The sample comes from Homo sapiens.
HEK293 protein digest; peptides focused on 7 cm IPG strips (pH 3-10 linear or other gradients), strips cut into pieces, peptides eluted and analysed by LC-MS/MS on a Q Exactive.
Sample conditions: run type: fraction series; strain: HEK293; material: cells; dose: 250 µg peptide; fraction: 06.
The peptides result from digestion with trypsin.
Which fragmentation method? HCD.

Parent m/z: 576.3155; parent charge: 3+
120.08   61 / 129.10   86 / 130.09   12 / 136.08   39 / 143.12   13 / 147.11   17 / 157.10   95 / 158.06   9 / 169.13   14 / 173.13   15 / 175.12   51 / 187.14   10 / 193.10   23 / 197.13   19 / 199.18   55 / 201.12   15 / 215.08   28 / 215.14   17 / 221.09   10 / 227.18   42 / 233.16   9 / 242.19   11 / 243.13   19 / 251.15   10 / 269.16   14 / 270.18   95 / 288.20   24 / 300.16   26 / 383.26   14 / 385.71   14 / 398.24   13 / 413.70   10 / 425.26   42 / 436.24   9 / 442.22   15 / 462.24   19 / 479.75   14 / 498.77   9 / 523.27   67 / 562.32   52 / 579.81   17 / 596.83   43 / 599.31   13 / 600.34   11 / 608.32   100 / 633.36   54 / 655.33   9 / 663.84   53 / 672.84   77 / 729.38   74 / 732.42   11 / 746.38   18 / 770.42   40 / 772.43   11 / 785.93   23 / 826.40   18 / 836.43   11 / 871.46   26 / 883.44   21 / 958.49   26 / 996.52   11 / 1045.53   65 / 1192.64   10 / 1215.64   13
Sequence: (+43.01)-LLLEGISSTHAHHLR, probability 99%
Modifications: carbamylation on the N-terminus
Molecular formula: C75H123N25O22
Monoisotopic mass: 1725.9275 Da
Precursor error: -1.6 ppm
Explained intensity: 72%
Backbone bonds with an ion: 14 of 14
Protein match: Endophilin-B1 (SH3GLB1, Q9Y371)
Residues: 211-225
Stretches of unproven order: none
Marked peaks: 129.10: a1 | 157.10: b1 | 173.13: int(IS-CO) | 175.12: y1 | 199.18: int(LL-CO) | 201.12: int(IS) | 215.14: int(LE-CO) | 227.18: int(LL) | 242.19: a2 | 243.13: int(LE) | 251.15: int(HL) | 270.18: b2 | 288.20: y2 | 300.16: int(LEG) | 383.26: b3 | 385.71: y6 2+ | 425.26: y3 | 436.24: y7 2+ | 479.75: y8 2+ | 523.27: y9 2+ | 562.32: y4 | 579.81: y10 2+ | 599.31: y11-H2O 2+ | 608.32: y11 2+ | 633.36: y5 | 663.84: y12-H2O 2+ | 672.84: y12 2+ | 729.38: y13 2+ | 770.42: y6 | 785.93: y14 2+ | 871.46: y7 | 958.49: y8 | 1045.53: y9 | 1215.64: y11
Likely co-fragmented peptide: GYISIPVIHEQNVTR (3+), giving 221.09: b2 | 746.38: y6 | 883.44: y7 | 996.52: y8 | 1192.64: y10